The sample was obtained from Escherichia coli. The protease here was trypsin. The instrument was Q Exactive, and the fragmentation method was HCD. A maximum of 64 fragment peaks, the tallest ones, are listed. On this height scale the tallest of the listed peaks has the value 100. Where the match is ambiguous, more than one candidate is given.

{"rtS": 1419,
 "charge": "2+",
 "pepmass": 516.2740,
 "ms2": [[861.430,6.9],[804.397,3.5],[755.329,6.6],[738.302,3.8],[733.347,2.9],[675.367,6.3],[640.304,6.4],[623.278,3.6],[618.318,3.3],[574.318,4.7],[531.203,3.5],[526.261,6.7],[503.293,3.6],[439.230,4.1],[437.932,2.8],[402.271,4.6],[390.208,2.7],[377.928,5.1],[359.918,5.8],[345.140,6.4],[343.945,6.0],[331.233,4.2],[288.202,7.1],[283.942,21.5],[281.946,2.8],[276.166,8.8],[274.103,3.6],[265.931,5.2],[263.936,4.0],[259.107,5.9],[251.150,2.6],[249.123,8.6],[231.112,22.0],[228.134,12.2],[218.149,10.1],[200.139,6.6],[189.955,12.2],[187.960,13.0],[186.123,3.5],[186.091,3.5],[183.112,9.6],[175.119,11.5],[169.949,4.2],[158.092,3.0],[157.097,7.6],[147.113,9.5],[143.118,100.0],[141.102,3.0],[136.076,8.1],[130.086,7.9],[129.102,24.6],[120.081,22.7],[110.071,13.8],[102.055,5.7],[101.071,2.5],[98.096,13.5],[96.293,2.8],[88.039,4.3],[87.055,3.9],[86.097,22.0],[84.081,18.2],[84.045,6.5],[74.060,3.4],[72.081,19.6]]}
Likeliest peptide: (cam)-LGETGDAIAK [medium]
Assigned peaks:
ion	m/z
immonium T	74.060
immonium E-H2O	84.045
immonium K-NH3	84.081
immonium L/I	86.097
immonium D	88.039
immonium E	102.055
y1-H2O	129.102
y1-NH3	130.086
a1	143.118
y1	147.113
a2	200.139
y2	218.149
b2	228.134
int. TGD	274.103
y3	331.233
int. GETG	345.140
y4	402.271
y6	574.318
y7	675.367
y9	861.430